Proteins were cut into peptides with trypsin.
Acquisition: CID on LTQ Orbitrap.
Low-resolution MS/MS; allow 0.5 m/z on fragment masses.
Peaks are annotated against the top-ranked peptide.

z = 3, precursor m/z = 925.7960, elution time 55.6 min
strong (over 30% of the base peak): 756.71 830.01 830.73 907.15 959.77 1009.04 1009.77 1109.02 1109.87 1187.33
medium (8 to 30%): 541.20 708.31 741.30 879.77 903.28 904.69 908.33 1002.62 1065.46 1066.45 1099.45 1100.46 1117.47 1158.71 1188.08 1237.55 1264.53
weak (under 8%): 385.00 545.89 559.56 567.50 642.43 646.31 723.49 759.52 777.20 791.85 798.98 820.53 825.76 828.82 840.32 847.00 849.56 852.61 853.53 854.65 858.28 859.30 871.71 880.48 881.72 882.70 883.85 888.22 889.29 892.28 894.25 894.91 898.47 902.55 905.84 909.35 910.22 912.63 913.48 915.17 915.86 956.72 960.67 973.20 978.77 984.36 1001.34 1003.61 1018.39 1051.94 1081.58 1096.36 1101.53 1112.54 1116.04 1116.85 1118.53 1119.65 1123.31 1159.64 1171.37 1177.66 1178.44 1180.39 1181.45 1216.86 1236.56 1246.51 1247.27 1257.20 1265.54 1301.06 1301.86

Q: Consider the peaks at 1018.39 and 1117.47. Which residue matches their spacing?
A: The gap amounts to 99.08; the matching residue is valine (V) at residue mass 99.07.

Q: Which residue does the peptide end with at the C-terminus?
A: That is arginine (R).

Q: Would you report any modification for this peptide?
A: Modified: yes (carbamidomethylation on C10).

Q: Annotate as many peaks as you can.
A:
820.53: y6
708.31: y11++
756.71: y12++ +P
830.01: y13++ +F
879.77: y14++ +V
959.77: y15++ +C(+57.02)
1009.04: y16++ +V
1065.46: y17++ +I
1109.02: y18++ +S
1158.71: y19++ +V
1187.33: y20++ +G
646.31: b7
759.52: b8 +I
1018.39: b10 +VC(+57.02)
1117.47: b11 +V
1264.53: b12 +F
1237.55: b22++
1002.62: y8-H2O
541.20: b6-H2O
1099.45: b11-H2O
741.30: b8-H2O or b14-H2O++
1100.46: b11-H2O iso1
1118.53: b11 iso1
1265.54: b12 iso1

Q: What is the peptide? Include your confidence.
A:
* SDTVGVSIVC(+57.02)VFPHEQSLFQELQR [99%]